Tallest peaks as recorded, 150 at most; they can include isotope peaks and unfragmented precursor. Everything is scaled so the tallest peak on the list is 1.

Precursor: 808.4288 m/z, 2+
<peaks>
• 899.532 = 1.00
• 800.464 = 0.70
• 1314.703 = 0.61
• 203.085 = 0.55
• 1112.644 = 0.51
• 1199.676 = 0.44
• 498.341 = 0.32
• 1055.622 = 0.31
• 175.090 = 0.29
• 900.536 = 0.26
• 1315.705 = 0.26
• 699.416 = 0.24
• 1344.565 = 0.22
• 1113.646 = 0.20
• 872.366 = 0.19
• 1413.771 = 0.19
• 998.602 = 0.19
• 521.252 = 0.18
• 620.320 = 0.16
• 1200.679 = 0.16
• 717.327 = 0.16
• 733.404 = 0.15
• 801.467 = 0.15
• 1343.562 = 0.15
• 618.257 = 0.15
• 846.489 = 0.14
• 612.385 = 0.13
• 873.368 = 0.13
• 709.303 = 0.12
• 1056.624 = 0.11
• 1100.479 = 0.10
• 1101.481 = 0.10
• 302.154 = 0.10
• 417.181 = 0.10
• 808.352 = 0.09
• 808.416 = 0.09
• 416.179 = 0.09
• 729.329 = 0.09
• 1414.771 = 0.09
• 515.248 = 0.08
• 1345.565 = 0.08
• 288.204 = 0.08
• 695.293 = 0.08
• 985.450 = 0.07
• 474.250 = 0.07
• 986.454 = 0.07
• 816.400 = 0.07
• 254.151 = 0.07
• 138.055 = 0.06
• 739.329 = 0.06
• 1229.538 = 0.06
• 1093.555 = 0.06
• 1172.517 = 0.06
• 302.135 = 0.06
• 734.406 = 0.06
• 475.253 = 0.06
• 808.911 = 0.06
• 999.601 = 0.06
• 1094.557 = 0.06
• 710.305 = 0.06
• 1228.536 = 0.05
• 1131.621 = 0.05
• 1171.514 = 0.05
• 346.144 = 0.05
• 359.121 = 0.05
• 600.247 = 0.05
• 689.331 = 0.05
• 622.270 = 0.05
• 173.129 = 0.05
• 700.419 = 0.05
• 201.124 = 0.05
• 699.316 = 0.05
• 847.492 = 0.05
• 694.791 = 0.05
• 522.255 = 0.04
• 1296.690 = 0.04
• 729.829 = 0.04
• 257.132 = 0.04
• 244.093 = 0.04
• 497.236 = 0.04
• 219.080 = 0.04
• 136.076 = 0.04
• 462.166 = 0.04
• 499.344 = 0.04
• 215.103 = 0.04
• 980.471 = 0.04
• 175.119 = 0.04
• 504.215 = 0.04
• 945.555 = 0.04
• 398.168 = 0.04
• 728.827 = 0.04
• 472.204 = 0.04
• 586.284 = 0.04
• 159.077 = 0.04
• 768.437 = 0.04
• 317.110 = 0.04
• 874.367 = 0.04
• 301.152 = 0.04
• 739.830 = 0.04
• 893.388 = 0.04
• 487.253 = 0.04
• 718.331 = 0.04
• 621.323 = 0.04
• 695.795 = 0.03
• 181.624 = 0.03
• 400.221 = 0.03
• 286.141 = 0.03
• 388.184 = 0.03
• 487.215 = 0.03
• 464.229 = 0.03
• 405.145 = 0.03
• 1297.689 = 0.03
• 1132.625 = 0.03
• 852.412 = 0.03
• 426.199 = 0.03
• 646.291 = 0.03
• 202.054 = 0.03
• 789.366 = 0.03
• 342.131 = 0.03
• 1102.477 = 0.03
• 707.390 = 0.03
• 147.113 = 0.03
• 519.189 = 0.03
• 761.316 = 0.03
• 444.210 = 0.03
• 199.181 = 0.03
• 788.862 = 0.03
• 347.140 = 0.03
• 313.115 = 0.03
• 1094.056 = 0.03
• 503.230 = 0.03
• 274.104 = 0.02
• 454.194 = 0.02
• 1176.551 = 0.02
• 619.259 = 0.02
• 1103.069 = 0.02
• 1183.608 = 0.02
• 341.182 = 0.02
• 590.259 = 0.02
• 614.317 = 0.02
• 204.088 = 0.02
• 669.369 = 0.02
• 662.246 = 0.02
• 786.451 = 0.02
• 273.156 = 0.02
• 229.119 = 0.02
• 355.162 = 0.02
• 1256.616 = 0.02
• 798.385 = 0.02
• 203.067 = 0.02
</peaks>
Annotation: 288.204: y2 +RI | 498.341: y4 +PL | 612.385: y5 +N | 699.416: y6 +S | 800.464: y7 +T | 899.532: y8 +V | 998.602: y9 +V | 1055.622: y10 +G | 1112.644: y11 +G | 1199.676: y12 +S | 1314.703: y13 +D | 1413.771: y14 +V | 707.390: y14^2 | 203.085: b2 +AM | 302.154: b3 +V | 417.181: b4 +D | 504.215: b5 +S | 618.257: b7 +GG | 717.327: b8 +V | 816.400: b9 +V | 1296.690: y13-18 | 600.247: b7-18 | 699.316: b8-18 | 798.385: b9-18 | 175.090: a2 | 590.259: a7 | 689.331: a8 | 203.067: int DS | 215.103: int VD | 301.152: int SGGV | 302.135: int VDS | 317.110: int DSGG | 346.144: int MVD | 204.088: b2 isotope | 499.344: y4 isotope | 619.259: b7 isotope | 700.419: y6 isotope | 718.331: b8 isotope | 801.467: y7 isotope | 900.536: y8 isotope | 999.601: y9 isotope | 1056.624: y10 isotope | 1113.646: y11 isotope | 1200.679: y12 isotope | 1297.689: y13-18 isotope | 1315.705: y13 isotope | 1414.771: y14 isotope
Proposed peptide: AMVDSGGVVTSNPLRI (99%)
PTMs: none; Molecular formula: C68H118N20O23S; Theoretical neutral mass: 1614.8399 Da; Mass error: +1.9 ppm; Matched intensity: 60%; Bonds covered: 12 of 15; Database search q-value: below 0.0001; Taxon: Cricetulus griseus; Residues the ladder does not order: A1-M2, P13-L14, R15-I16
Probable second peptide in the scan: VTSAYLQDIENAYK (2+, m/z 807.91): 147.113: y1 | 201.124: b2 | 522.255: b5 | 852.412: y7 | 980.471: y8 | 1093.555: y9 | 1256.616: y10

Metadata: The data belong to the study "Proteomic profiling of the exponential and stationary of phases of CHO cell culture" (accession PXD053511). The sample originates from Cricetulus griseus. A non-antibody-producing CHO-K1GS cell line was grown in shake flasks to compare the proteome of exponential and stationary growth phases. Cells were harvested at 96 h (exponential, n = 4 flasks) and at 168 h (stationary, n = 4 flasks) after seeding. Conditions of this sample: strain: CHO-K1GS (non-antibody producing); material: cell pellet; medium: CD FortiCHO with 4 mM L-glutamine; treatment: cycloheximide before harvest; dose: 100 µg/ml for 5 min; time: 96 h (exponential phase). Proteins were cut into peptides with trypsin. Fragmentation was carried out by HCD, with Orbitrap Eclipse as the instrument.